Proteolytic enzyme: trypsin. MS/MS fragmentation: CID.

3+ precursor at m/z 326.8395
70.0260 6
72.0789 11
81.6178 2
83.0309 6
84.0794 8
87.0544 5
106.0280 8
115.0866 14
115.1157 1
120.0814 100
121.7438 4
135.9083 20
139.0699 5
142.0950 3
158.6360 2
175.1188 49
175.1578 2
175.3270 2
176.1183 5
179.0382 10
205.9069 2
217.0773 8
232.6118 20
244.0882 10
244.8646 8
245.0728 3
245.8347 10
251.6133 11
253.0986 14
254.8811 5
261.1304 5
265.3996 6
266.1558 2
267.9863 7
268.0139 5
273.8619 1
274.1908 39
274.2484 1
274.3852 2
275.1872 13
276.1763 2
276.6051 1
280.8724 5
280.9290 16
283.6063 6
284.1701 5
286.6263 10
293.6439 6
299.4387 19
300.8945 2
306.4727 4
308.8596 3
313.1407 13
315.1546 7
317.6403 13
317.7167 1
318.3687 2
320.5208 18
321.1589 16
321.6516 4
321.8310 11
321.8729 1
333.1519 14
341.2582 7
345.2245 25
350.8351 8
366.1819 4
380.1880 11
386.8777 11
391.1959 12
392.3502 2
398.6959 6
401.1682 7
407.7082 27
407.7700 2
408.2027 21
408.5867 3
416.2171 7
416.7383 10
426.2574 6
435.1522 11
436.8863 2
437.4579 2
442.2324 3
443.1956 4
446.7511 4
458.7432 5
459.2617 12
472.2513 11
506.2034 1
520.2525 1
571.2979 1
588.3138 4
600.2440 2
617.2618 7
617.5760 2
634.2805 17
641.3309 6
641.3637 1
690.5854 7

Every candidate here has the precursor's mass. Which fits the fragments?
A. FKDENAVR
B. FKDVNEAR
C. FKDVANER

The answer is A.

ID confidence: 0.99
What each peak is: 72.0789 -> V immonium | 84.0794 -> K-NH3 immonium | 87.0544 -> N immonium | 120.0814 -> F immonium | 175.1188 -> y1 | 274.1908 -> y2 | 317.6403 -> b5^2+ | 321.1589 -> precursor-NH3^3+ | 345.2245 -> y3 | 391.1959 -> b3 | 407.7082 -> y7-NH3^2+ | 416.2171 -> y7^2+ | 442.2324 -> y4-NH3 | 459.2617 -> y4 | 588.3138 -> y5 | 617.2618 -> b5-NH3 | 634.2805 -> b5